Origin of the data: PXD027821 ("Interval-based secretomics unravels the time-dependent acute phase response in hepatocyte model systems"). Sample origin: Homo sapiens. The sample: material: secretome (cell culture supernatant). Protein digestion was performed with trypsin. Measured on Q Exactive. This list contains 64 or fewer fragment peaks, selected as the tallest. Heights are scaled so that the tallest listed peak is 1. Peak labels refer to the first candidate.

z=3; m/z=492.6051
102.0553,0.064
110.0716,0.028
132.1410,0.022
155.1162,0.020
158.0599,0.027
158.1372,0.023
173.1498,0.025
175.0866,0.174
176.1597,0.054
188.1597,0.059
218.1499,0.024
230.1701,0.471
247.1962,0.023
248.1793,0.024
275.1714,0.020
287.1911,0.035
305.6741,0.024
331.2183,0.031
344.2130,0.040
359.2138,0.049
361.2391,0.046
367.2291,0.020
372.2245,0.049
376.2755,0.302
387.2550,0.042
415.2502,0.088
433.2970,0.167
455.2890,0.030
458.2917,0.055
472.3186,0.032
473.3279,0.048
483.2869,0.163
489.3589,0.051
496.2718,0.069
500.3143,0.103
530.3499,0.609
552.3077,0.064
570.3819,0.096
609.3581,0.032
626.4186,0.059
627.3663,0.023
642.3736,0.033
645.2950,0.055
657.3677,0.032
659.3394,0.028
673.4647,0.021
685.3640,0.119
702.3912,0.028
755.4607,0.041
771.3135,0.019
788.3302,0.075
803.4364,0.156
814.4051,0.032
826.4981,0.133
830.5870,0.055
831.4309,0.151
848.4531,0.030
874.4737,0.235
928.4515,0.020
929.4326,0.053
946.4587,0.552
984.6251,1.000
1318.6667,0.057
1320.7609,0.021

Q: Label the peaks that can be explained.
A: y1 376.2755, y2 433.2970, y3 530.3499, b1 344.2130, b2 500.3143, b3 702.3912, b4 831.4309, b5 946.4587, y4-H2O 627.3663, b2-NH3 483.2869, b3-NH3 685.3640, b4-NH3 814.4051, b5-H2O 928.4515, b5-NH3 929.4326, a2 472.3186, a4 803.4364, imm. E 102.0553, cleaved tag 230.1701

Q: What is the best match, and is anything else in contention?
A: [+229.1629]-NRW[+15.9949]EDPGK[+229.1629]
ID confidence: high
Runners-up: nothing close

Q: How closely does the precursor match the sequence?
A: 0.0 ppm, based on a calculated m/z of 492.6051.